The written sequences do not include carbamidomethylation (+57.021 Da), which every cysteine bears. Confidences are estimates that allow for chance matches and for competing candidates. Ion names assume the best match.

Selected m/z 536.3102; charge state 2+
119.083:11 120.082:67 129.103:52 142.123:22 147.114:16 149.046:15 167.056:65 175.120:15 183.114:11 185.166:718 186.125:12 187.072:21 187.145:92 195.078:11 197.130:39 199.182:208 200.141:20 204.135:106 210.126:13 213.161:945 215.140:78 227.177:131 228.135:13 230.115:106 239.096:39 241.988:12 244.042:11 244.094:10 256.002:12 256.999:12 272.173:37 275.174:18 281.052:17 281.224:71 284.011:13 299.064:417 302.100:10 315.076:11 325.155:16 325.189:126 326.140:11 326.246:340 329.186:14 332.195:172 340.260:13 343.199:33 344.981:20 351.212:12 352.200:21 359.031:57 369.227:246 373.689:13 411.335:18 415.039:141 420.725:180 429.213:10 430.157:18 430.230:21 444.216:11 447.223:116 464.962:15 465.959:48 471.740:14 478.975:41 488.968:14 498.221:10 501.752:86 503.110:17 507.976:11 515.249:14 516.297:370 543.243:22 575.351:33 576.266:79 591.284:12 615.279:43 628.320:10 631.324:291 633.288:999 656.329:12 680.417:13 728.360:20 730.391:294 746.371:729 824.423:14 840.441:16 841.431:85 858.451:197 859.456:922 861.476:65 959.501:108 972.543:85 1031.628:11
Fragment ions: [(129.103, "y1-18"), (147.114, "y1"), (185.166, "a2"), (186.125, "y2-18"), (187.072, "int. GE"), (199.182, "int. LL-28"), (204.135, "y2"), (213.161, "b2"), (227.177, "int. LL"), (244.094, "int. DGA"), (275.174, "y3"), (302.100, "int. GED"), (326.246, "b3"), (332.195, "y4"), (340.260, "int. LLL"), (373.689, "y8^2"), (429.213, "y5-18"), (430.230, "y9^2"), (447.223, "y5"), (576.266, "y6"), (615.279, "y7-18"), (633.288, "y7"), (728.360, "y8-18"), (746.371, "y8"), (859.456, "y9"), (972.543, "y10")]
Call: VLLLGEDGAGK
Match confidence: very high, 99%
PTMs: none
Elemental formula: C47H82N12O16
Error: +8.1 ppm
Share of listed intensity explained: 59%
Bond coverage: 10 of 10
From protein: Cytoplasmic dynein 1 light intermediate chain 1 (DYNC1LI1, Q9Y6G9)
Stretches of unproven order: none
Another precursor seems to contribute: ITQVDFPPR (2+), giving y1 175.120, b2 215.140, y2 272.173, b3 343.199, y3 369.227, y4 516.297, y5 631.324, y6 730.391, y7 858.451, y8 959.501

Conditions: The sample was sourced from Homo sapiens. Fragment ions were generated by HCD.